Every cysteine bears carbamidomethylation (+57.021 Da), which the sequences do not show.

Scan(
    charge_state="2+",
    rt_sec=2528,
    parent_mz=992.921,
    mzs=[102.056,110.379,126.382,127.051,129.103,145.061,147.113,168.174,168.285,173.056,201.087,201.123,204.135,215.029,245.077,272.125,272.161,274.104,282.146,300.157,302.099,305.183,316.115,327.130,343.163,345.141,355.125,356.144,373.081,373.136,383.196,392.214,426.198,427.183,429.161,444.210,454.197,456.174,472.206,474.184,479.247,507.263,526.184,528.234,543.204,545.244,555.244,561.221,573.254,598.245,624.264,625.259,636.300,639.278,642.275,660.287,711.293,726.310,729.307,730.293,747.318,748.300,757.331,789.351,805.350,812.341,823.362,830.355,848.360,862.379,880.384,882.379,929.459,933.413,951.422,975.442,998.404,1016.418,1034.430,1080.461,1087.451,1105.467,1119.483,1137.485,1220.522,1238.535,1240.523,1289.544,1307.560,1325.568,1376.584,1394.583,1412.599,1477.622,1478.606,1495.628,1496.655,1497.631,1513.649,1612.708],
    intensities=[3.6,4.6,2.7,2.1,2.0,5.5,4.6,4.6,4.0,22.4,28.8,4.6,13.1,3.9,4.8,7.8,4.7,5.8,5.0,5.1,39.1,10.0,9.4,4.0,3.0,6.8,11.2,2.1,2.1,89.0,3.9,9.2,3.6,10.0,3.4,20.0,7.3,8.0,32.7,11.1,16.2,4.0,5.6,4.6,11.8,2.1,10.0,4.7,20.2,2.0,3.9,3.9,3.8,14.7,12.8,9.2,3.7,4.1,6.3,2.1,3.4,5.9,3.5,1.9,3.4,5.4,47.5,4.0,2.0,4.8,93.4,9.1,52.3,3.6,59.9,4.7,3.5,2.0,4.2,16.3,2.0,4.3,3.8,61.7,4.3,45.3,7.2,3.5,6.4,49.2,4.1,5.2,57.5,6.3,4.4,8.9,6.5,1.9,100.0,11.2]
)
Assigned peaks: y1 +K 147.113; y2 +G 204.135; y3 +T 305.183; y4 +S 392.214; y5 +S 479.247; y6 +C 639.278; y7 +S 726.310; y8 +P 823.362; y9 +G 880.384; y10 +A 951.422; y11 +E 1080.461; y12 +G 1137.485; y13 +T 1238.535; y14 +S 1325.568; y15 +S 1412.599; y16 +T 1513.649; y16++ 757.331; y17 +V 1612.708; b2 +GD 173.056; b3 +E 302.099; b4 +A 373.136; b5 +V 472.206; b6 +T 573.254; b7 +S 660.287; b8 +S 747.318; b9 +T 848.360; b11 +GE 1034.430; b12 +A 1105.467; y1-H2O 129.103; y8-H2O 805.350; y9-H2O 862.379; y10-H2O 933.413; y12-H2O 1119.483; y13-H2O 1220.522; y14-H2O 1307.560; y15-H2O 1394.583; y16-H2O 1495.628; b4-H2O 355.125; b5-H2O 454.197; b6-H2O 555.244; b7-H2O 642.275; b8-H2O 729.307; b9-H2O 830.355; b11-H2O 1016.418; b12-H2O 1087.451; a2 145.061; a3 274.104; a4 345.141; a5 444.210; internal EA 201.087; internal VT 201.123; internal DE 245.077; internal AVT 272.161; internal EAV-H2O 282.146; internal EAV 300.157; internal DEA 316.115; E immonium 102.056
Peptide call: GDEAVTSSTGEAGPSCSSTGK
How sure: 0.99
PTMs: only the fixed ones | Intensity explained: 81% | Cleavages seen: 19 of 20 | Protein: protein-serine/threonine phosphatase (PPM1G, A0A8V0Y864) | Neutral mass: 1983.827 Da

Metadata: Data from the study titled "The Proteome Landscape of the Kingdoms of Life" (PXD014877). Sample conditions: organism: Gallus gallus; fraction: high-pH fraction 7. For digestion, trypsin was used. Run on Q Exactive, fragmented with HCD.